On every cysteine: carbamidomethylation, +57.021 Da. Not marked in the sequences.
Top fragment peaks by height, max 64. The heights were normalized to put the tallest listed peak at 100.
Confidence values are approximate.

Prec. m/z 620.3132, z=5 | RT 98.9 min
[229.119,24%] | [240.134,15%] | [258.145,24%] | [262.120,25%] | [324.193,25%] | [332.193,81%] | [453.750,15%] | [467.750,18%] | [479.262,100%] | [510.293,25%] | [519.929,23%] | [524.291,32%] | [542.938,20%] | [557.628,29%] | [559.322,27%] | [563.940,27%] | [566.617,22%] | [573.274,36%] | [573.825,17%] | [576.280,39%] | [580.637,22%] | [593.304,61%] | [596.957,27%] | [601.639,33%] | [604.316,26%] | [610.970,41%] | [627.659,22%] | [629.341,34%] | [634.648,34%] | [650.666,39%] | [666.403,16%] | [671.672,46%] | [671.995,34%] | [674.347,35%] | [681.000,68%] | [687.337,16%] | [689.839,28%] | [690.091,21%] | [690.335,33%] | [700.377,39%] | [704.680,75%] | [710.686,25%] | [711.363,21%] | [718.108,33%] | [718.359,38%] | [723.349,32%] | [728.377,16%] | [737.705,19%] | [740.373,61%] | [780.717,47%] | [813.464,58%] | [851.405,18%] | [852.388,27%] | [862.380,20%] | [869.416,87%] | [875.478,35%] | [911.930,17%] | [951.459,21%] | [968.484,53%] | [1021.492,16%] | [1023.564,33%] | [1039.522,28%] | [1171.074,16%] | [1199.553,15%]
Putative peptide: EVLADRPLFPHVLCHNCAVEFNFGQK
Certainty: good, 90%
Modified residues: only the fixed ones
Molecular formula: C139H209N39O38S2
Mass error: +7.5 ppm
Share of listed intensity explained: 41%
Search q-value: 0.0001
Taxon: Mus musculus
Precursor neutral mass: 3096.530 Da
Assigned peaks:
[229.119,24%] (b2) | [240.134,15%] (y4++) | [258.145,24%] (y2-NH3) | [262.120,25%] (FN internal) | [324.193,25%] (b3-H2O) | [332.193,81%] (y3) | [453.750,15%] (none) | [467.750,18%] (none) | [479.262,100%] (y4) | [510.293,25%] (none) | [519.929,23%] (none) | [524.291,32%] (none) | [542.938,20%] (none) | [557.628,29%] (none) | [559.322,27%] (none) | [563.940,27%] (none) | [566.617,22%] (none) | [573.274,36%] (none) | [573.825,17%] (none) | [576.280,39%] (y5-NH3) | [580.637,22%] (none) | [593.304,61%] (y5) | [596.957,27%] (none) | [601.639,33%] (none) | [604.316,26%] (none) | [610.970,41%] (none) | [627.659,22%] (none) | [629.341,34%] (b11-H2O++) | [634.648,34%] (none) | [650.666,39%] (none) | [666.403,16%] (none) | [671.672,46%] (none) | [671.995,34%] (none) | [674.347,35%] (none) | [681.000,68%] (none) | [687.337,16%] (none) | [689.839,28%] (none) | [690.091,21%] (none) | [690.335,33%] (none) | [700.377,39%] (none) | [704.680,75%] (none) | [710.686,25%] (b18+++) | [711.363,21%] (none) | [718.108,33%] (none) | [718.359,38%] (none) | [723.349,32%] (y6-NH3) | [728.377,16%] (none) | [737.705,19%] (none) | [740.373,61%] (y6) | [780.717,47%] (none) | [813.464,58%] (none) | [851.405,18%] (y7-H2O) | [852.388,27%] (y7-NH3) | [862.380,20%] (none) | [869.416,87%] (y7) | [875.478,35%] (none) | [911.930,17%] (y15++) | [951.459,21%] (y8-NH3) | [968.484,53%] (y8) | [1021.492,16%] (none) | [1023.564,33%] (b9-H2O) | [1039.522,28%] (y9) | [1171.074,16%] (b20-NH3++) | [1199.553,15%] (y10)

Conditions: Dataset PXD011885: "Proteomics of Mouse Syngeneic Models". Biological source: Mus musculus. Ten commonly used mouse syngeneic tumor models were characterised by proteomics, alongside genomics and transcriptomics, to compare them with human tumors for immuno-oncology model selection. Cells grown in vitro and tumors grown in immunocompetent strain-matched mice were split into membrane-enriched and soluble fractions. These runs are membrane fractions, one per model. Sample details: strain: F9; tumor type: teratocarcinoma; extract: membrane-enriched fraction. Proteolytic enzyme: trypsin. Fragmentation by HCD; spectra measured on Q Exactive.